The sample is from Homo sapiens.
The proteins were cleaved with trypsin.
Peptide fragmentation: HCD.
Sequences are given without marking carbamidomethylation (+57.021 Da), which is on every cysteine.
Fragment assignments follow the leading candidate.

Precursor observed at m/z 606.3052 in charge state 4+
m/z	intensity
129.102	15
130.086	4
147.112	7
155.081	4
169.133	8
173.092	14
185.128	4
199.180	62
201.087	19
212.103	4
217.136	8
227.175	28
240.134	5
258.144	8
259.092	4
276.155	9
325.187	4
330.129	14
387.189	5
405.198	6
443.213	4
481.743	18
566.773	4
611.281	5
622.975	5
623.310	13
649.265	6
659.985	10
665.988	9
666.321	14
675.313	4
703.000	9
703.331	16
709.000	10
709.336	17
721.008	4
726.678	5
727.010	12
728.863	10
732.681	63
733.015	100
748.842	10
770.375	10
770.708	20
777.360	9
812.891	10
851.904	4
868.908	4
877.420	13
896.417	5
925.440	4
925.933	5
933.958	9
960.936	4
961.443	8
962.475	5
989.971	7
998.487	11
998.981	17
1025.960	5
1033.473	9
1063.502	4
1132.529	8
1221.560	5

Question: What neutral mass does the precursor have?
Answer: The m/z less the proton mass (1.00728), all multiplied by 4, is 2421.192 Da.

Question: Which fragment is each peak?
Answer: {"y1 +K": 147.112, "y2 +E": 276.155, "y3 +E": 405.198, "y5 +ED": 649.265, "y6 +K": 777.360, "y8 +GK": 962.475, "y8 2+": 481.743, "y11 +GSD": 1221.560, "y11 2+": 611.281, "y12 2+ +Q": 675.313, "y13 2+ +F": 748.842, "y14 2+ +K": 812.891, "y15 2+ +E": 877.420, "y16 2+ +I": 933.958, "y16 3+": 622.975, "y17 2+ +E": 998.487, "y17 3+": 665.988, "y18 3+ +E": 709.000, "y19 3+ +A": 732.681, "y20 3+ +L": 770.375, "b2 +LL": 227.175, "y1-H2O": 129.102, "y1-NH3": 130.086, "y2-H2O": 258.144, "y3-H2O": 387.189, "y15-NH3 2+": 868.908, "y16-NH3 2+": 925.440, "y17-NH3 2+": 989.971, "a2": 199.180, "int(AE-CO)": 173.092, "int(LA)": 185.128, "int(AE)": 201.087, "int(EE)": 259.092, "int(AEE)": 330.129, "int(LAEE)": 443.213, "y17 3+ isotope": 666.321, "y18 3+ isotope": 709.336, "y19 3+ isotope": 733.015, "y20 3+ isotope": 770.708, "y17 2+ isotope": 998.981}

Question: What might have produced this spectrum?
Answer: LLAEEIEKFQGSDGKKEDEEK
Confidence: confident
Other possibilities: none found

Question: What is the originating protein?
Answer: KH domain-containing, RNA-binding, signal transduction-associated protein 2 (KHDRBS2, Q5VWX1), residues 27 to 47.

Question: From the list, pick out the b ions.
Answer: b2.

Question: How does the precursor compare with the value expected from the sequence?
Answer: Theoretical m/z = 606.3051, thus error = +0.2 ppm.

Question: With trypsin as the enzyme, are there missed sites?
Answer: 3 missed, following K8, K15 and K16.